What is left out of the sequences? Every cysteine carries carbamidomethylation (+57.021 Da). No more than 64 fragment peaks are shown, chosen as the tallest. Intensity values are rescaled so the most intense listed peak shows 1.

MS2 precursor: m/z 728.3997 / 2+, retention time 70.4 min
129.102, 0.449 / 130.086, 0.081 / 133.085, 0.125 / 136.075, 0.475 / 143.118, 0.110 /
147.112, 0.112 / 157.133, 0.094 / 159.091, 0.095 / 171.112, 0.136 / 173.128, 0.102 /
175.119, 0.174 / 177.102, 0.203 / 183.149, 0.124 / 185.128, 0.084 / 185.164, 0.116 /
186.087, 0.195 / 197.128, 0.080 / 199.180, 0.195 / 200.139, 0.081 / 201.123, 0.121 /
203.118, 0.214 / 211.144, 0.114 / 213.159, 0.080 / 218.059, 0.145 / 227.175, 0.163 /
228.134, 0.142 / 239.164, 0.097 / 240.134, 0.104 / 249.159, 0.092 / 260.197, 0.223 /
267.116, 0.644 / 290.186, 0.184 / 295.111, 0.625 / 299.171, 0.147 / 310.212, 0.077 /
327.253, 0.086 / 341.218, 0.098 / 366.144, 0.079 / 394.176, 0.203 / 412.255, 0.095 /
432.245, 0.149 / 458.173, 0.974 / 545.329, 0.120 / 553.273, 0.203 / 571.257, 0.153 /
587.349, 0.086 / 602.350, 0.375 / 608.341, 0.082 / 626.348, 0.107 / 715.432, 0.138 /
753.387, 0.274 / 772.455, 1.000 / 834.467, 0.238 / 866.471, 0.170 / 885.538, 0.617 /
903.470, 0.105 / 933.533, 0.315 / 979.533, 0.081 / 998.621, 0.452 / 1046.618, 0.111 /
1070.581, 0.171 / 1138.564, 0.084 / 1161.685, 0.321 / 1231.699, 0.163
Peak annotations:
mz,ion
129.102,y1-H2O
130.086,y1-NH3
136.075,imm(Y)
143.118,internal-IG-CO
147.112,y1
171.112,internal-IG
199.180,internal-LI-CO
227.175,internal-LI
228.134,internal-GLG
260.197,y2
267.116,a2
295.111,b2
341.218,internal-IGLG
394.176,b3-CH4SO
432.245,y4
458.173,b3
545.329,y5
571.257,b4
602.350,y6
715.432,y7
772.455,y8
885.538,y9
998.621,y10
1161.685,y11
Candidate sequences:
- M(ox)FYLIGLGLGDLK - secure
Calculated monoisotopic mass: 1454.7843 Da
Error: +0.4 ppm
Backbone bonds with an ion: 10 of 12
Protein's organism: Drosophila melanogaster
Stretches of unproven order: M1-F2, G10-D11

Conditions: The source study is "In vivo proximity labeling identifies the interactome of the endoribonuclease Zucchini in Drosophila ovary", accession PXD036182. The material is from Drosophila melanogaster. Experimental condition: material: ovary; genotype: transgenic Zucchini-TurboID; treatment: bait: Zucchini-TurboID; extract: streptavidin-enriched biotinylated peptides. Enzyme used for proteolysis: trypsin. Recorded with HCD fragmentation (instrument: Orbitrap Eclipse).